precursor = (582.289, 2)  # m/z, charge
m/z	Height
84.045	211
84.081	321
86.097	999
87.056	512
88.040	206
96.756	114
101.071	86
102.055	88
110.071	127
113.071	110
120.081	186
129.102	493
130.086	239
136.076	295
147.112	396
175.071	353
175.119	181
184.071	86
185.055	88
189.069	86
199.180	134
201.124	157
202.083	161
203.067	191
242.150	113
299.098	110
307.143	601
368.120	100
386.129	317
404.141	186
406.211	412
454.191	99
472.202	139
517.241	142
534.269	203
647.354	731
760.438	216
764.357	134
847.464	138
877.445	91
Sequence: DSNSILQVC[+57.0215]K
Assignment confidence: 0.99
PTMs: carbamidomethylation on C9; Elemental formula: C47H82N14O18S; Cleavages seen: 8 of 9; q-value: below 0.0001
Explained peaks: 147.112: y1 +K, 307.143: y2 +C[+57.0215], 406.211: y3 +V, 534.269: y4 +Q, 647.354: y5 +L, 760.438: y6 +I, 847.464: y7 +S, 203.067: b2 +DS, 404.141: b4 +NS, 129.102: y1-H2O, 130.086: y1-NH3, 517.241: y4-NH3, 185.055: b2-H2O, 299.098: b3-H2O, 386.129: b4-H2O, 88.040: a1, 175.071: a2, 184.071: internal SN-H2O, 201.124: internal SI, 202.083: internal SN, 242.150: internal LQ, 84.045: imm(Q-NH3), 84.081: imm(K-NH3), 86.097: imm(L/I), 87.056: imm(N), 101.071: imm(Q)

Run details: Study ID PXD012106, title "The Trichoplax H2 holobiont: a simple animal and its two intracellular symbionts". Organism(s): Trichoplax sp. H2. The sample was digested using trypsin. Tandem mass spectra were obtained on Q Exactive by means of HCD fragmentation.